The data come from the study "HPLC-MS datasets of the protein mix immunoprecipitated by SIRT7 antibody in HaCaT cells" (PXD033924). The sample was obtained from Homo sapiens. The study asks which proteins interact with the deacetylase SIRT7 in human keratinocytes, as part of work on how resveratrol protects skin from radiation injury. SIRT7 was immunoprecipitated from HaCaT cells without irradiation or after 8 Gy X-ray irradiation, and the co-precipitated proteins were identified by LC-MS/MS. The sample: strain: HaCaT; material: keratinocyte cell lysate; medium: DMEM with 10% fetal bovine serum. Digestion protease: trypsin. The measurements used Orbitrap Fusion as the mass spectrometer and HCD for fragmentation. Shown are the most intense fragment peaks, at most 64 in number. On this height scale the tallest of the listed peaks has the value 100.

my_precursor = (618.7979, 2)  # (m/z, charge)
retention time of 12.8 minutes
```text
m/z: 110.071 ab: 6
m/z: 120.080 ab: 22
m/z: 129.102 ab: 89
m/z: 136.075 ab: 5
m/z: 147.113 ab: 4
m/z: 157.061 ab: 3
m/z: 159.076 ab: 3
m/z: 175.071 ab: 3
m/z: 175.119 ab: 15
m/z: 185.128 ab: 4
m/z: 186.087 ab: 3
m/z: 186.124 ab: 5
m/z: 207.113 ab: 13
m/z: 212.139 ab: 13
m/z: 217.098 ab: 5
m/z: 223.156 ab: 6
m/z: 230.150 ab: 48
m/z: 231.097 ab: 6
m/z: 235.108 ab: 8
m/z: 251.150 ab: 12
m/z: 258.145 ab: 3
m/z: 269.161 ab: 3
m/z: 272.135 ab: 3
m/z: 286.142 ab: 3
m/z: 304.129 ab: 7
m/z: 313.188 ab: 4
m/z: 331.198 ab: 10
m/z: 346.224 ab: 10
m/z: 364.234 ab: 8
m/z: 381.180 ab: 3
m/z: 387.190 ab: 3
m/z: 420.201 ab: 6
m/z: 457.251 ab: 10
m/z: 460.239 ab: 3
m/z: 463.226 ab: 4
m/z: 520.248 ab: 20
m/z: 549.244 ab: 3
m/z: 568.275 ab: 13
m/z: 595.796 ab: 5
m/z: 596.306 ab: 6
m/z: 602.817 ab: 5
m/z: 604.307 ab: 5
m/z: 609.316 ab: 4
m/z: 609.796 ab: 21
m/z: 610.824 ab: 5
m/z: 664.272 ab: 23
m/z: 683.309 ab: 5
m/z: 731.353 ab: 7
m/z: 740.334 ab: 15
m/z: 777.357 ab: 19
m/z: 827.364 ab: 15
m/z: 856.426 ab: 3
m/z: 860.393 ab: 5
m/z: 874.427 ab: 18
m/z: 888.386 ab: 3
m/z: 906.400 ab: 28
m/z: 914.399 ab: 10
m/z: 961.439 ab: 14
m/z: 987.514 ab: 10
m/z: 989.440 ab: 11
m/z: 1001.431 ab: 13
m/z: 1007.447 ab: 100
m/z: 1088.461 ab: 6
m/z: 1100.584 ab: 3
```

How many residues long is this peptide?
The peptide has 10 residues.

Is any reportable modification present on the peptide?
Reportable modification: yes; formylation on S6.

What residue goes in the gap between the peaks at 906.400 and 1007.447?
The gap comes to 101.047. The residue that fits is threonine (T), residue mass 101.048.

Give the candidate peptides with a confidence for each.
#1 TKTEIS[+27.9949]EMNR - fairly confident

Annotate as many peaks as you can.
175.119 y1, 420.201 y3, 549.244 y4, 664.272 y5, 777.357 y6, 906.400 y7, 1007.447 y8, 568.275 y9 2+, 230.150 b2, 331.198 b3, 460.239 b4, 272.135 y2-NH3, 888.386 y7-H2O, 989.440 y8-H2O, 212.139 b2-H2O, 313.188 b3-H2O, 609.796 precursor-H2O 2+, 231.097 int(TE)

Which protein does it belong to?
Keratin, type II cytoskeletal 8 (KRT8, P05787), residues 303 to 312.

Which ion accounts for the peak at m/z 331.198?
You are looking at b3 at m/z 331.198, which corresponds to the first 3 residues (TKT), charge 1+.